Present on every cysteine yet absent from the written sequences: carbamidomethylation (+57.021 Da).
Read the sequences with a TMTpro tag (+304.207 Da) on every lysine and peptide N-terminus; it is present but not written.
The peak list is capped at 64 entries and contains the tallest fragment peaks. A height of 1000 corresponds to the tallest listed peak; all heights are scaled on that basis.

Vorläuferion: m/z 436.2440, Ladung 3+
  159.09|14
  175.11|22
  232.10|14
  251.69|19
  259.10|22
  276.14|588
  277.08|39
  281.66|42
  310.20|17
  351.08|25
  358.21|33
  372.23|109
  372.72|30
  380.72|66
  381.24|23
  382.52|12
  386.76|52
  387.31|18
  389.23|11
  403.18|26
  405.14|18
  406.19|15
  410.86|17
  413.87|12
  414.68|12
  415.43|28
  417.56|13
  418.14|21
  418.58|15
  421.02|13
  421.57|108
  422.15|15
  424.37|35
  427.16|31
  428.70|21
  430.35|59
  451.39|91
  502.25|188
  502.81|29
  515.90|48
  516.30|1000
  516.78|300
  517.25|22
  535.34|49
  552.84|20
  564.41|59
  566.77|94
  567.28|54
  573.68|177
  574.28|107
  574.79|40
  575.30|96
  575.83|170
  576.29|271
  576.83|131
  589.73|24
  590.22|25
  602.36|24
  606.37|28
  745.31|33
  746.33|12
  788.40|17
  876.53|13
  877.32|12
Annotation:
  175.11 y1
  259.10 y2-NH3
  276.14 y2
  281.66 b2^2+
  403.18 b4^2+
  451.39 y7^2+
  502.25 y4
  516.30 b6^2+
  566.77 b7^2+
  602.36 b3-NH3
  745.31 y6
  746.33 y6 isotope
Ranking:
1. TRGWPETR - 99%
Modified residues: only the fixed ones; Share of listed intensity explained: 45%; Cleavages seen: 5 of 7; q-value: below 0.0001; Protein match: 5-methyltetrahydropteroyltriglutamate--homocysteine methyltransferase (metE, A0A291QLD3); Protein positions: 745-752; Neutral mass: 1305.710 Da; Residues whose order the peaks leave open: G3-W4, P5-E6

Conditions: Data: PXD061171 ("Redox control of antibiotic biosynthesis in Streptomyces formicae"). The sample analysed here came from Streptomyces formicae. Sample conditions: material: whole-cell biomass; medium: SFM agar; time: 5 days growth. Digestion was done with trypsin. Instrument and fragmentation method: Orbitrap Eclipse, CID. Fragment m/z values are accurate only to about 0.5.